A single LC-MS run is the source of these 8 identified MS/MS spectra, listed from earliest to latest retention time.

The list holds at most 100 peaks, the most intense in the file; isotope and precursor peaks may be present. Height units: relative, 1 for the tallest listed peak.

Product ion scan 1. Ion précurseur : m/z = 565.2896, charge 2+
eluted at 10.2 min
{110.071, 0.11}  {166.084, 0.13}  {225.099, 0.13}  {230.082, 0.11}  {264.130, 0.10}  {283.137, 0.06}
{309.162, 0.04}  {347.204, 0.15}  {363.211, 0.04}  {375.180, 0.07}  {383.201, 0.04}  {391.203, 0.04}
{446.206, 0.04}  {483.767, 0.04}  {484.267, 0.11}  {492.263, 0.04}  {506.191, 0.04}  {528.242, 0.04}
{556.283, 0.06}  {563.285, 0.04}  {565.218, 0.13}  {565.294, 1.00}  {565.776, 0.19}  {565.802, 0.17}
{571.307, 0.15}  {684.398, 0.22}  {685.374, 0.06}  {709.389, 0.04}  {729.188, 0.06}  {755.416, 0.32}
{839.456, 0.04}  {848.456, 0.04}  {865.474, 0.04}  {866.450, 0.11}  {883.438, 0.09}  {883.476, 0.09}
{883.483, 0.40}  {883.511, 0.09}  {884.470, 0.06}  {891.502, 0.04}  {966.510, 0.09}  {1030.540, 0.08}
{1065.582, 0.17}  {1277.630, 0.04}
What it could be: {"VM[Oxidation]QALSHTAR": 0.99}
Modified residues: oxidation on M2; Explained intensity: 41%; Measured neutral mass: 1128.565 Da
Labelled peaks: 565.294 -> prec(2+) | 755.416 -> y7 | 347.204 -> y3 | 110.071 -> imm(H) | 866.450 -> y8-NH3 | 484.267 -> y4 | 883.476 -> y8 | 966.510 -> y9-CH4SO | 556.283 -> prec-H2O(2+) | 446.206 -> b4

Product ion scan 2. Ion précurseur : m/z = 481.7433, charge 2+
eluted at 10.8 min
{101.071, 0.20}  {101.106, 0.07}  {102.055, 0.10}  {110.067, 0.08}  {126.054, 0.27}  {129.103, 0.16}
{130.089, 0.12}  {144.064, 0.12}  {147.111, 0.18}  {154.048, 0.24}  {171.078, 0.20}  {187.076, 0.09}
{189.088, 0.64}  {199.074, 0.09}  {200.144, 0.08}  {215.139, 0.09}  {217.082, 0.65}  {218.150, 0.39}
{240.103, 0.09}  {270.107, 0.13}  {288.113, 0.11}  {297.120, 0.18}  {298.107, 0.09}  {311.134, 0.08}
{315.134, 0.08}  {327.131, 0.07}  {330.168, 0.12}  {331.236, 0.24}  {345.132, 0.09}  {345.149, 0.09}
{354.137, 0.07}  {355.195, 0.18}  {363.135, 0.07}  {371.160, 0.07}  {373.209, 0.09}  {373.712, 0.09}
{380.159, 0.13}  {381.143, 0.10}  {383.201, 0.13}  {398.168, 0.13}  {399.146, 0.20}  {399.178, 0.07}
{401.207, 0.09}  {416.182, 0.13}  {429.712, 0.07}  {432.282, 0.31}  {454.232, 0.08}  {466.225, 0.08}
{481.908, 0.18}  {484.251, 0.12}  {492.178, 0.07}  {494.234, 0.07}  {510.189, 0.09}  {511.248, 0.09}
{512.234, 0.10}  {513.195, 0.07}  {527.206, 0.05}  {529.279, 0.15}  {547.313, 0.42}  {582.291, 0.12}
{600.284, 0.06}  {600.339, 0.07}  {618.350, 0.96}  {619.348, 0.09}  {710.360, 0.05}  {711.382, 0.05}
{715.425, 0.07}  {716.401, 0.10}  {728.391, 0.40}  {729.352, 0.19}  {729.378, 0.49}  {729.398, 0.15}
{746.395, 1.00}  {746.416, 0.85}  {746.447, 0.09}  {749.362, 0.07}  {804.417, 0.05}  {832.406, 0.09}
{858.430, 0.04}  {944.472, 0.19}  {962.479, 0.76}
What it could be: {"SEQADTIAK": 0.99}
Modified residues: none; Explained intensity: 58%; Measured neutral mass: 961.472 Da
Labelled peaks: 746.395 -> y7 | 618.350 -> y6 | 962.479 -> prec | 217.082 -> b2 | 189.088 -> a2 | 729.378 -> y7-NH3 | 547.313 -> y5 | 728.391 -> y7-H2O | 218.150 -> y2 | 432.282 -> y4 | 331.236 -> y3 | 399.146 -> b4-NH3 | 101.071 -> imm(Q) | 147.111 -> y1 | 129.103 -> y1-H2O | 729.398 -> y7-H2O 13C | 416.182 -> b4 | 398.168 -> b4-H2O | 130.089 -> y1-NH3 | 330.168 -> internal DTI | 102.055 -> imm(E) | 619.348 -> y6 13C | 373.712 -> y7(2+) | 199.074 -> b2-H2O | 215.139 -> internal TI | 401.207 -> internal ADTI | 429.712 -> y8-NH3(2+) | 513.195 -> b5-H2O | 600.339 -> y6-H2O | 327.131 -> b3-H2O | 858.430 -> y8-NH3

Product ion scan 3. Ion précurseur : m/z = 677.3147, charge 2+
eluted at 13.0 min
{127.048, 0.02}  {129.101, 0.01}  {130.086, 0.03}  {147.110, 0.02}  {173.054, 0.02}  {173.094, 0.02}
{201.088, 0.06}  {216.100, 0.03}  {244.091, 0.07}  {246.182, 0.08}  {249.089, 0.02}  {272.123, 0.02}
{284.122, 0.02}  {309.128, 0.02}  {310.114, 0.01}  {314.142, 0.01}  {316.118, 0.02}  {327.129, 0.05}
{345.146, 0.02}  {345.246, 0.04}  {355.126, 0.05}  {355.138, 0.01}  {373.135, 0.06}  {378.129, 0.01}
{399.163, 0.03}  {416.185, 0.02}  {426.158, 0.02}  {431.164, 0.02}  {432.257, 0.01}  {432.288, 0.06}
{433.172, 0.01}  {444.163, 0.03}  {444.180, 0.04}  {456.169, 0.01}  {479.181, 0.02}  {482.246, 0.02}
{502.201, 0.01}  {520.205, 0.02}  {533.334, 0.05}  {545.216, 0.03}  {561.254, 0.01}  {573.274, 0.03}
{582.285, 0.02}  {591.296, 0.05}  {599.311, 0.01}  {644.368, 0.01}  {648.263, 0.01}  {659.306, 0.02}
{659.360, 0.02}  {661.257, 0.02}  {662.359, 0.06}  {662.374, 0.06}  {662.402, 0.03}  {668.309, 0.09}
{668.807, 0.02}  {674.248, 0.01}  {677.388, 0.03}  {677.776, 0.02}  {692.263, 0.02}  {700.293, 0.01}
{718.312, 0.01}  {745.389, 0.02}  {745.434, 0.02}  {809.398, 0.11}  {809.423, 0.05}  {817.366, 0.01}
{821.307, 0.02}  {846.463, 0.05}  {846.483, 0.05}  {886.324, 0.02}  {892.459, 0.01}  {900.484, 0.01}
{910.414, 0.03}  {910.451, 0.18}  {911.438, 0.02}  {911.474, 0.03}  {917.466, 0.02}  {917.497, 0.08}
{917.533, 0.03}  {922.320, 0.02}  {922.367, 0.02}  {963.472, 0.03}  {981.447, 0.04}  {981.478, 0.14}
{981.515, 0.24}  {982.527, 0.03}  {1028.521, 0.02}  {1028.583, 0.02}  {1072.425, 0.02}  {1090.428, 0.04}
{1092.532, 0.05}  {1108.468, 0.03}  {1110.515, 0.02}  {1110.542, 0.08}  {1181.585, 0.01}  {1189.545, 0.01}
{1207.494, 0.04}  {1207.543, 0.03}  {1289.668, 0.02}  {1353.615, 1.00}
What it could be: {"GDAEATM[Oxidation]ETSVVK": 0.99}
Modified residues: oxidation on M7; Explained intensity: 42%; Measured neutral mass: 1352.615 Da
Labelled peaks: 910.451 -> y8 | 981.478 -> y9 | 809.398 -> y7 | 668.309 -> prec-H2O(2+) | 246.182 -> y2 | 917.497 -> y9-CH4SO | 1110.542 -> y10 | 244.091 -> b3 | 432.288 -> y4 | 373.135 -> b4 | 662.374 -> y6 | 355.126 -> b4-H2O | 533.334 -> y5 | 591.296 -> y11(2+) | 846.463 -> y8-CH4SO | 1092.532 -> y10-H2O | 345.246 -> y3 | 444.180 -> b5 | 1090.428 -> b11-H2O | 1207.494 -> b12 | 963.472 -> y9-H2O | 545.216 -> b6 | 216.100 -> a3 | 130.086 -> y1-NH3 | 1108.468 -> b11 | 316.118 -> internal DAE | 173.054 -> b2 | 668.807 -> prec-H2O(2+) 13C | 692.263 -> b7 | 582.285 -> y11-H2O(2+) | 922.367 -> b9 | 272.123 -> internal AEA | 482.246 -> y9-H2O(2+) | 479.181 -> internal TM[Oxidation]ET | 821.307 -> b8 | 426.158 -> b5-H2O | 674.248 -> b7-H2O | 1181.585 -> y11 | 644.368 -> y6-H2O | 892.459 -> y8-H2O

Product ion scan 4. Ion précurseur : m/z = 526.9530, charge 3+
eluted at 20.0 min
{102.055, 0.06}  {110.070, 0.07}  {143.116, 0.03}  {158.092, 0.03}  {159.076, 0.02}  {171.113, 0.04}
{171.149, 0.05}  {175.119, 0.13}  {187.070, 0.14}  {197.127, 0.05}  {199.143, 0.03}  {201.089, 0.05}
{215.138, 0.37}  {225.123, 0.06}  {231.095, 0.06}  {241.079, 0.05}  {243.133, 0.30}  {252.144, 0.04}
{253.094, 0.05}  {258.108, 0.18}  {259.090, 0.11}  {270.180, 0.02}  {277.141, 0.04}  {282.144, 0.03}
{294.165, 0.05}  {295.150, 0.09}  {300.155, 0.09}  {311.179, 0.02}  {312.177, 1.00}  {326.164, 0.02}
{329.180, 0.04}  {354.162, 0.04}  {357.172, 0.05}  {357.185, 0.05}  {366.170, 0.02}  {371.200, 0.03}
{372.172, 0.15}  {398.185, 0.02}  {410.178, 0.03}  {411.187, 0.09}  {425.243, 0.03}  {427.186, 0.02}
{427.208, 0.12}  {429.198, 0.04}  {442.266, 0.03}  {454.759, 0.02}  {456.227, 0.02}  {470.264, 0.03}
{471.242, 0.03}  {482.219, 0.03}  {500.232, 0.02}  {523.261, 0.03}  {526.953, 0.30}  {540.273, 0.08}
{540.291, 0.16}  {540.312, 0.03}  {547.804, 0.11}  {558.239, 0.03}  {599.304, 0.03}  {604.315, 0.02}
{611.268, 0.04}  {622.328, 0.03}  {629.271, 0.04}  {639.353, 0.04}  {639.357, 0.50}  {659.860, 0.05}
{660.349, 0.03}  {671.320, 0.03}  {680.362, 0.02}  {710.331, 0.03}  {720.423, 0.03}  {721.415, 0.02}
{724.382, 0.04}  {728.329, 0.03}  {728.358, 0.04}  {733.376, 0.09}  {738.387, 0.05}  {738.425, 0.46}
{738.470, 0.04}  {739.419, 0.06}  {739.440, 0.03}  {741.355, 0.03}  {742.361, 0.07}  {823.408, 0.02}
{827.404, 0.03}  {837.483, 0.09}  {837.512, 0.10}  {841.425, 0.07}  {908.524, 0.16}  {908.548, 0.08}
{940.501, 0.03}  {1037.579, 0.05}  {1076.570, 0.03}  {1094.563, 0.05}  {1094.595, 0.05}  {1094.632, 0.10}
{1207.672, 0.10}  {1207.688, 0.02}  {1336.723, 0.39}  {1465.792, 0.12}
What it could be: {"IEELGEAVVVIDHR": 0.99}
Modified residues: none; Explained intensity: 79%; Measured neutral mass: 1577.837 Da
Labelled peaks: 312.177 -> y2 | 639.357 -> y5 | 738.425 -> y6 | 1336.723 -> y12 | 215.138 -> a2 | 526.953 -> prec(3+) | 243.133 -> b2 | 258.108 -> internal GEA | 540.291 -> y4 | 908.524 -> y8 | 372.172 -> b3 | 187.070 -> internal GE | 175.119 -> y1 | 1465.792 -> y13 | 427.208 -> y3 | 547.804 -> y10(2+) | 259.090 -> internal EE | 1207.672 -> y11 | 300.155 -> internal ELG | 837.483 -> y7 | 733.376 -> y13(2+) | 295.150 -> y2-NH3 | 110.070 -> imm(H) | 841.425 -> b8 | 742.361 -> b7 | 225.123 -> b2-H2O | 102.055 -> imm(E) | 231.095 -> internal EE-CO | 294.165 -> y2-H2O | 659.860 -> y12-H2O(2+) | 1094.595 -> y10 | 241.079 -> internal EE-H2O | 1037.579 -> y9 | 171.149 -> internal VV-CO | 201.089 -> internal EA | 253.094 -> internal DH | 171.113 -> internal LG | 354.162 -> b3-H2O | 429.198 -> internal EELG | 724.382 -> y13-H2O(2+) | 940.501 -> b9 | 410.178 -> y3-NH3 | 1076.570 -> y10-H2O | 622.328 -> y5-NH3 | 199.143 -> internal VV | 158.092 -> y1-NH3 | 660.349 -> y12-NH3(2+) | 671.320 -> b6 | 143.116 -> internal LG-CO | 282.144 -> internal ELG-H2O | 523.261 -> y4-NH3 | 720.423 -> y6-H2O | 270.180 -> internal AVV | 311.179 -> y5-H2O(2+) | 823.408 -> b8-H2O | 159.076 -> internal GE-CO

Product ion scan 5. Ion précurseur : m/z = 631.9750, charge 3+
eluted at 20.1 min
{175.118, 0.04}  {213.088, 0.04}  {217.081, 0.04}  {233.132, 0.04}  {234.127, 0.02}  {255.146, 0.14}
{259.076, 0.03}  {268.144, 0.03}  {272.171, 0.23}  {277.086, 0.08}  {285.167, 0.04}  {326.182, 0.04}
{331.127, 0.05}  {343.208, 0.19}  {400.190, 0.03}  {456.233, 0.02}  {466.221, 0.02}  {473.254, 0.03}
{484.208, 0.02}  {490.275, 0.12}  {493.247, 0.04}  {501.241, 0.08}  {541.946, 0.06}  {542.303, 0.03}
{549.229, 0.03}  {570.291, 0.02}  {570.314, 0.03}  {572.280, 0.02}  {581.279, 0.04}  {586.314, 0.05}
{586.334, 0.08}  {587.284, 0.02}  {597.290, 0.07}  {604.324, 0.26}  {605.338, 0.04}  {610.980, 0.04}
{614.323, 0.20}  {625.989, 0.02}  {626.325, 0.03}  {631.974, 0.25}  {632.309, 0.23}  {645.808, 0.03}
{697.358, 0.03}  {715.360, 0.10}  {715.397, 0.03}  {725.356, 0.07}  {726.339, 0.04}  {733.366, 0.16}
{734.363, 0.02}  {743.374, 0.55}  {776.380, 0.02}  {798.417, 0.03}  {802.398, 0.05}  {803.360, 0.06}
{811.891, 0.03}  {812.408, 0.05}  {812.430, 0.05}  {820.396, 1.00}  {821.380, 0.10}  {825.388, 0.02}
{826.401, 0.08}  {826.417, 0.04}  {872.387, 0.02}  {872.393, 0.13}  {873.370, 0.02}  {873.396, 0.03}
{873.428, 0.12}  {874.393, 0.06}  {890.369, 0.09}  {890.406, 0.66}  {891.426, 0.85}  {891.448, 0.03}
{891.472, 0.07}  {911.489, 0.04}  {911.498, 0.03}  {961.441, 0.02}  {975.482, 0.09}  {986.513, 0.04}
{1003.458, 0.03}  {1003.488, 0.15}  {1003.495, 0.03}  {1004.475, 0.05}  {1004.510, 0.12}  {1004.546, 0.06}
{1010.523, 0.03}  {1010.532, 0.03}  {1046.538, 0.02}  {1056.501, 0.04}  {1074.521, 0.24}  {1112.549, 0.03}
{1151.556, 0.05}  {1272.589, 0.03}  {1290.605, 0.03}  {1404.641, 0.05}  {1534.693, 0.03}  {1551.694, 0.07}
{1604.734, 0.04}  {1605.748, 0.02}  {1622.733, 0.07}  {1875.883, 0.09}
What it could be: {"QRDTLEM[Oxidation]IASENFAPR": 0.99}
Modified residues: oxidation on M7; Explained intensity: 82%; Measured neutral mass: 1892.903 Da
Labelled peaks: 820.396 -> y7 | 891.426 -> y8 | 890.406 -> b7 | 743.374 -> b6 | 604.324 -> y5 | 631.974 -> prec(3+) | 1074.521 -> b9 | 632.309 -> prec(3+) 13C | 272.171 -> y2 | 614.323 -> b5 | 343.208 -> y3 | 733.366 -> y6 | 1003.488 -> b8 | 255.146 -> y2-NH3 | 872.393 -> b7-H2O | 490.275 -> y4 | 1004.510 -> y9 | 873.428 -> y8-H2O | 715.360 -> y6-H2O | 826.401 -> b7-CH4SO | 501.241 -> b4 | 586.334 -> a5 | 277.086 -> internal EM[Oxidation] | 1622.733 -> b14 | 1551.694 -> b13 | 597.290 -> b5-NH3 | 725.356 -> b6-H2O | 803.360 -> y7-NH3 | 874.393 -> y8-NH3 | 802.398 -> y7-H2O | 1151.556 -> y10 | 1404.641 -> b12 | 1056.501 -> b9-H2O | 326.182 -> y3-NH3 | 285.167 -> b2 | 581.279 -> b10(2+) | 217.081 -> internal DT | 1604.734 -> b14-H2O | 986.513 -> y9-H2O | 726.339 -> b6-NH3 | 493.247 -> b8-H2O(2+) | 175.118 -> y1 | 473.254 -> y4-NH3 | 259.076 -> internal EM[Oxidation]-H2O | 811.891 -> b14(2+) | 1272.589 -> b11-H2O | 268.144 -> b2-NH3 | 1010.523 -> b9-CH4SO | 400.190 -> b3 | 873.396 -> b7-H2O 13C | 1534.693 -> b13-NH3 | 645.808 -> b11(2+) | 1290.605 -> b11 | 587.284 -> y5-NH3 | 734.363 -> y6 13C | 1605.748 -> b14-H2O 13C | 484.208 -> b4-NH3 | 572.280 -> b10-H2O(2+) | 873.370 -> b7-NH3

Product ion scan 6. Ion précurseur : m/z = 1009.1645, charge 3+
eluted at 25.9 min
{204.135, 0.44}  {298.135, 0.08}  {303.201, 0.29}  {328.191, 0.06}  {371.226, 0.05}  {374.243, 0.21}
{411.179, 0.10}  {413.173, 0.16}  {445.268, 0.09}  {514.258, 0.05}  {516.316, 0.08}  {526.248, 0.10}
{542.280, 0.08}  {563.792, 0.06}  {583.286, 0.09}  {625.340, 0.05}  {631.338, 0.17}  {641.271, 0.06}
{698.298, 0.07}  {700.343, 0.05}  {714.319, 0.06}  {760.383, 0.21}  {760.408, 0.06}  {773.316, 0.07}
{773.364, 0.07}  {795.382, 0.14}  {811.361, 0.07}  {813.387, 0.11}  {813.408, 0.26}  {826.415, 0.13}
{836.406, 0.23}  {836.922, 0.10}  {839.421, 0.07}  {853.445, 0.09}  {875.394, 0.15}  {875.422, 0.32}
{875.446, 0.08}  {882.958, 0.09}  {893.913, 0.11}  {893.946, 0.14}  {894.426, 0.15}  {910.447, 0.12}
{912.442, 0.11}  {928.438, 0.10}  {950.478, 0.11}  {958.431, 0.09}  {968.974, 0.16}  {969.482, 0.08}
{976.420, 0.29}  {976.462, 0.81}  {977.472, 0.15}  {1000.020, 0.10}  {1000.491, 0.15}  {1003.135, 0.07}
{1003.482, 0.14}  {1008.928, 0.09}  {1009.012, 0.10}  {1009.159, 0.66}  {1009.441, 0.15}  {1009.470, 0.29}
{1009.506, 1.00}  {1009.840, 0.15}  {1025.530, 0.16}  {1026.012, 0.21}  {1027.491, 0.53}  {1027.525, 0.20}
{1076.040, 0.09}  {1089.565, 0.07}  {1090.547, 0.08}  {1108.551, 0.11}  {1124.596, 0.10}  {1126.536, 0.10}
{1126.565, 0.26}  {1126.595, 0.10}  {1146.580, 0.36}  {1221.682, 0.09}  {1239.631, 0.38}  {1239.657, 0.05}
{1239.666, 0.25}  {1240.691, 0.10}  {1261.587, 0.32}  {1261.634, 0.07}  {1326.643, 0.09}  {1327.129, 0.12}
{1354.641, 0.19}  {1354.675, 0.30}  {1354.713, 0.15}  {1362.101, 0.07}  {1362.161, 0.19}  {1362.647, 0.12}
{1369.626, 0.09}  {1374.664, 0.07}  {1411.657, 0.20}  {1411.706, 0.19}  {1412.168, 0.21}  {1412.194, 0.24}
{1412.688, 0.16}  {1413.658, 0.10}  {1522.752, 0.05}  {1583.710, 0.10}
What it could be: {"ELADLDGVDVVIDPAELDGITDEDAAAVGK": 0.99}
Modified residues: none; Explained intensity: 43%; Measured neutral mass: 3024.472 Da
Labelled peaks: 976.462 -> y10 | 1009.159 -> prec(3+) | 1027.491 -> b10 | 204.135 -> y2 | 1146.580 -> y12 | 875.422 -> y9 | 1261.587 -> y13 | 1354.675 -> b13 | 303.201 -> y3 | 813.408 -> b8 | 1126.565 -> b11 | 836.406 -> y17(2+) | 374.243 -> y4 | 760.383 -> y8 | 631.338 -> y7 | 977.472 -> y10 13C | 1003.482 -> prec-NH3(3+) | 795.382 -> b8-H2O | 893.913 -> y18(2+) | 950.478 -> y19(2+) | 1108.551 -> b11-H2O | 411.179 -> b4-H2O | 526.248 -> internal PAELD | 928.438 -> b9 | 445.268 -> y5 | 958.431 -> y10-H2O | 516.316 -> y6 | 542.280 -> b5 | 1374.664 -> y14 | 714.319 -> b7 | 1239.657 -> b12 | 1522.752 -> b15

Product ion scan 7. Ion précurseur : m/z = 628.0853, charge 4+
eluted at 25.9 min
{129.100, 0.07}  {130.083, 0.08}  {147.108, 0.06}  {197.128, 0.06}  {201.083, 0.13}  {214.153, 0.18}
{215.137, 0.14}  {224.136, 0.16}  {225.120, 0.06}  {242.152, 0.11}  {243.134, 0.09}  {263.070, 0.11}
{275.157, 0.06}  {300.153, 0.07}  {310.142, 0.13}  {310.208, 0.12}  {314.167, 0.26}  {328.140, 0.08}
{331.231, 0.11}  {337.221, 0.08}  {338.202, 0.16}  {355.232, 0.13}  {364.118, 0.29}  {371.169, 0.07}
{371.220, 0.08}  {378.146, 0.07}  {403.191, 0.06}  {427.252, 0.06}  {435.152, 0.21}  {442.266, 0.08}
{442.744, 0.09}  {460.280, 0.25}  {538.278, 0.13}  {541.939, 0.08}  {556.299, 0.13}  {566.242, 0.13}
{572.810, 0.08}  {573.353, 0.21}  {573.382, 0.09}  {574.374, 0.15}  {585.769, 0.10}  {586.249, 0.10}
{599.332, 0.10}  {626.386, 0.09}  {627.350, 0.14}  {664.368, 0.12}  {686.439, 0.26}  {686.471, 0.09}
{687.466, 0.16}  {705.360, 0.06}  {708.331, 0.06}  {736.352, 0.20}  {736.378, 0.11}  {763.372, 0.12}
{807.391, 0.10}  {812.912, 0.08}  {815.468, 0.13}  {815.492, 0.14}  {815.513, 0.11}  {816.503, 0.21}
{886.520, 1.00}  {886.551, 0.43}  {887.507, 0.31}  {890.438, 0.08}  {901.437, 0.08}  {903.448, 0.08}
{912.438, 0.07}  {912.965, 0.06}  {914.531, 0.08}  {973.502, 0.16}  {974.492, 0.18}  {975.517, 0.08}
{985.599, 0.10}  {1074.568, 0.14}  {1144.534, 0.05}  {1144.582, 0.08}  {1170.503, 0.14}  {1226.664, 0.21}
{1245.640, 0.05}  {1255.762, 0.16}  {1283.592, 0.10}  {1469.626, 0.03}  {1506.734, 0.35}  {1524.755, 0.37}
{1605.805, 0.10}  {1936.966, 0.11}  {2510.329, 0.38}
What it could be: {"QLLPTEHTAVATM[Oxidation]DVAELIEAIK": 0.90}
Modified residues: oxidation on M13; Explained intensity: 48%; Measured neutral mass: 2508.312 Da
Labelled peaks: 886.520 -> y8 | 1524.755 -> b14 | 1506.734 -> b14-H2O | 364.118 -> internal TM[Oxidation]D | 686.439 -> y6 | 460.280 -> y4 | 573.353 -> y5 | 435.152 -> internal ATM[Oxidation]D | 214.153 -> a2 | 974.492 -> b9-NH3 | 973.502 -> b9-H2O | 224.136 -> b2-H2O | 338.202 -> b3-NH3 | 215.137 -> internal EL-CO | 815.492 -> y7 | 355.232 -> b3 | 664.368 -> b6-H2O | 1936.966 -> b18 | 242.152 -> b2 | 263.070 -> internal M[Oxidation]D | 331.231 -> y3 | 985.599 -> y9 | 1605.805 -> b15-H2O | 243.134 -> internal EL | 337.221 -> b3-H2O | 903.448 -> b8-NH3 | 572.810 -> b11-NH3(2+) | 1144.582 -> b11-NH3 | 442.266 -> y4-H2O | 912.438 -> b17(2+) | 129.100 -> y1-H2O | 300.153 -> internal VAE | 225.120 -> b2-NH3 | 427.252 -> internal AELI | 705.360 -> b13(2+) | 1245.640 -> b12-NH3

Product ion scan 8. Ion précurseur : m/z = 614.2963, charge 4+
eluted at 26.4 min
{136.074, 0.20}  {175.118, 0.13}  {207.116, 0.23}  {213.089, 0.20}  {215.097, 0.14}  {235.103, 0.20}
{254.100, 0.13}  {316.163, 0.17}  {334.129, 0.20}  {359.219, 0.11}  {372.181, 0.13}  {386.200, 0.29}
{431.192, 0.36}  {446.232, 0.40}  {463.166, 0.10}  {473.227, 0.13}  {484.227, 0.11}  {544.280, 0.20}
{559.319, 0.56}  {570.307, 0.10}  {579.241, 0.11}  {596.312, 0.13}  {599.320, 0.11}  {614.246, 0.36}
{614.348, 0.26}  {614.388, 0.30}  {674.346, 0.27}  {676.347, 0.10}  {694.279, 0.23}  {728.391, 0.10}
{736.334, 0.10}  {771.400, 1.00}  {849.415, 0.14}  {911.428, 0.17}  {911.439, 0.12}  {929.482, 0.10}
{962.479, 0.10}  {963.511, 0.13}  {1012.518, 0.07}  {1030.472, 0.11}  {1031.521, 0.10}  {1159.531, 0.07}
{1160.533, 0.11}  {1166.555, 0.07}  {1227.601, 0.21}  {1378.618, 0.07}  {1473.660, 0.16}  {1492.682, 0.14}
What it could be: {"AYAPFADLIWM[Oxidation]ETGTPDLEAAR": 0.90}
Modified residues: oxidation on M11; Explained intensity: 53%; Measured neutral mass: 2453.156 Da
Labelled peaks: 771.400 -> y7 | 559.319 -> y5 | 446.232 -> y4 | 431.192 -> internal PFAD | 386.200 -> y7(2+) | 674.346 -> y6 | 207.116 -> a2 | 213.089 -> internal PD | 136.074 -> imm(Y) | 544.280 -> internal PFADL | 316.163 -> internal APF | 849.415 -> b8 | 1492.682 -> y13 | 175.118 -> y1 | 463.166 -> internal WM[Oxidation]E | 736.334 -> b7 | 929.482 -> y9 | 962.479 -> b9 | 1012.518 -> y10-H2O

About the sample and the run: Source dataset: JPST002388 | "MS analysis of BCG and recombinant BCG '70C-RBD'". Recorded for this sample: organism: Mycobacterium bovis BCG; medium: Sauton medium; extract: SDS-PAGE gel band, in-gel trypsin digest. Digestion of the proteins employed trypsin. MS used: TripleTOF 5600.